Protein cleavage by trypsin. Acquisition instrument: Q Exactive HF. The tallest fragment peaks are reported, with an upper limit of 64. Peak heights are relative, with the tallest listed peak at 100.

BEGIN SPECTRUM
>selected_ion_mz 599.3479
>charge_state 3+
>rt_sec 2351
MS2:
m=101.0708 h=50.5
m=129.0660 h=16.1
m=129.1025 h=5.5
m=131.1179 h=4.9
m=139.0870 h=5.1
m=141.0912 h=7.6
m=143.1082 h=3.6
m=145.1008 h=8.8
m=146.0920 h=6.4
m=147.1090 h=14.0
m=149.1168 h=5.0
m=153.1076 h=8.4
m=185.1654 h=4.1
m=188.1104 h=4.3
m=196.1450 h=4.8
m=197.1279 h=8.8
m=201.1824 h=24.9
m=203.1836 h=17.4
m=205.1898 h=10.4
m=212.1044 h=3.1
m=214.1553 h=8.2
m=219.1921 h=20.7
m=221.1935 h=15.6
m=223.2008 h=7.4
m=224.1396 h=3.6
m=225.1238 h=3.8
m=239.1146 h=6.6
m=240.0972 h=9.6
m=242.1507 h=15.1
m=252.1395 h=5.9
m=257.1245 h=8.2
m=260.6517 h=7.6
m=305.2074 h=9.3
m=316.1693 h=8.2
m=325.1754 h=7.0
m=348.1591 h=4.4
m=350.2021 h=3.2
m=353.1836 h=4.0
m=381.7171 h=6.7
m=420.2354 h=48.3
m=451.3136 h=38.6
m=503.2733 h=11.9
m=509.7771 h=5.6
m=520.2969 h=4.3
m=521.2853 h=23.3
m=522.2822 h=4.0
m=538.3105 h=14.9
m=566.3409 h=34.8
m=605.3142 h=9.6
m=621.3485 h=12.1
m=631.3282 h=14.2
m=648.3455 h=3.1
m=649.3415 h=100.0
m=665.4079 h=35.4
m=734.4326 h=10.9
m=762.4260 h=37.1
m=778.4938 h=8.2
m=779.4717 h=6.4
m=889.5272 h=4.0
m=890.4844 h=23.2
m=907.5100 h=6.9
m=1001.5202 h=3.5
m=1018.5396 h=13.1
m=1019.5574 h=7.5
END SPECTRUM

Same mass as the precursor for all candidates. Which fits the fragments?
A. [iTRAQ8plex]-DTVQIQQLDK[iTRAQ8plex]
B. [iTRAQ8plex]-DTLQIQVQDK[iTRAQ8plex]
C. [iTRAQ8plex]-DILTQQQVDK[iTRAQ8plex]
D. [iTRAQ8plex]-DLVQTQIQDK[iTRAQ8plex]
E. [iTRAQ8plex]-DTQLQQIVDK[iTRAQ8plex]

Answer: E

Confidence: high
Annotated peaks: {"101.0708": "Imm-Q", "257.1245": "int. QQ", "420.2354": "b1", "451.3136": "y1", "503.2733": "b2-H2O", "521.2853": "b2", "566.3409": "y2", "621.3485": "a3", "631.3282": "b3-H2O", "649.3415": "b3", "665.4079": "y3", "734.4326": "a4", "762.4260": "b4", "778.4938": "y4", "889.5272": "y5-NH3", "890.4844": "b5", "1001.5202": "b6-NH3", "1018.5396": "b6"}